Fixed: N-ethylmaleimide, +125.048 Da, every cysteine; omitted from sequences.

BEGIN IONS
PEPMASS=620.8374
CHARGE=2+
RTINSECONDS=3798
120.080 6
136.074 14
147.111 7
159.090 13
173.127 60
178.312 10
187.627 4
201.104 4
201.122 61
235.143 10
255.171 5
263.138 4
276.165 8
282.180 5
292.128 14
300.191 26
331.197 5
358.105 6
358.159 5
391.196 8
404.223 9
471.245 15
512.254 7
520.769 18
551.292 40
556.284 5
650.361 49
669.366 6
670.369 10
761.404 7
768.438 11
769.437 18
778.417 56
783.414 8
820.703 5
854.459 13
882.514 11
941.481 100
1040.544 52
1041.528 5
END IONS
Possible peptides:
1) SLVYQVFQTR, 99%
Monoisotopic mass: 1239.6612 Da | Bonds covered: 7 of 9 | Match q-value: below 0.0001 | Termini: one end was not made by the enzyme | Residues whose order the peaks leave open: S1-L2, T9-R10
Peak identities: 120.080 immonium F | 136.074 immonium Y | 173.127 a2 | 201.122 b2 | 235.143 VY-CO internal | 263.138 VY internal | 276.165 y2 | 282.180 b3-H2O | 292.128 YQ internal | 300.191 b3 | 391.196 VYQ internal | 404.223 y3 | 471.245 y7++ | 551.292 y4 | 650.361 y5 | 778.417 y6 | 941.481 y7 | 1040.544 y8

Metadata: The study's record names Yarrowia lipolytica and Rhodotorula toruloides. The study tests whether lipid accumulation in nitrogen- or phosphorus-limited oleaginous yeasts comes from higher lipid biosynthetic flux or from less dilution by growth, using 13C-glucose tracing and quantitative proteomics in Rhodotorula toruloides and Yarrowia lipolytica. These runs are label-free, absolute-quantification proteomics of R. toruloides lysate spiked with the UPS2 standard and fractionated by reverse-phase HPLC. The sample: strain: IFO0880; material: cells; method: label-free data-dependent acquisition, Orbitrap Fusion Lumos. Proteolysis: trypsin. Fragmented by HCD.